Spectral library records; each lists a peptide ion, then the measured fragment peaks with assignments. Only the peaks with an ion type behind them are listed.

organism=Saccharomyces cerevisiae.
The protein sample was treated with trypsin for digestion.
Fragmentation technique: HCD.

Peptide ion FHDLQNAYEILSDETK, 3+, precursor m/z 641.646
101.071 | 10.8 <imm(Q)>
102.056 | 11.6 <imm(E)>
110.072 | 11.7 <imm(H)>
120.081 | 29.4 <imm(F)>
129.103 | 18.5 <y(1)-H2O>
130.087 | 7.7 <y(1)-NH3>
136.076 | 100.0 <imm(Y)>
147.114 | 16.8 <y(1)>
248.162 | 12.7 <y(2)>
400.165 | 12.5 <b(3)>
579.261 | 18.6 <y(5)>
692.352 | 14.1 <y(6)>
755.355 | 11.2 <b(6)>
805.438 | 11.5 <y(7)>
P(correct): 99%